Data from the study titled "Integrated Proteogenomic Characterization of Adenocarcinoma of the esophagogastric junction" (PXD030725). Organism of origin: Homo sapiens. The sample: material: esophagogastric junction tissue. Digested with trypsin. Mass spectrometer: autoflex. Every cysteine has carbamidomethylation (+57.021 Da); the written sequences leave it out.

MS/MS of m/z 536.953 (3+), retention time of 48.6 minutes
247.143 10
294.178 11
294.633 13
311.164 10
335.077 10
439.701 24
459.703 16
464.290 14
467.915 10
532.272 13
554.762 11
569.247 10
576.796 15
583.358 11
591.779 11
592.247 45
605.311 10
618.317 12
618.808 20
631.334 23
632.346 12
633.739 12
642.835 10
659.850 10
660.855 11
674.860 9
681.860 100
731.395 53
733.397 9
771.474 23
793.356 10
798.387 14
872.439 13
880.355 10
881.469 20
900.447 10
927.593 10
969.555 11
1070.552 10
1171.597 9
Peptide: FVTSCSRPPLLGFK [very high, 99%]
Modified residues: only the fixed ones
Elemental formula: C74H117N19O19S
Matched intensity: 37%
Bond coverage: 6 of 13
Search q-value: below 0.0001
Protein: Ubiquitin-protein ligase E3C (UBE3C, Q15386)
Location: 1014-1027
Neutral mass: 1607.837 Da
Interpreted peaks:
247.143 b2
294.178 y2
459.703 b8-NH3^2
464.290 y4
631.334 y11^2
681.860 y12^2
731.395 y13^2
771.474 y7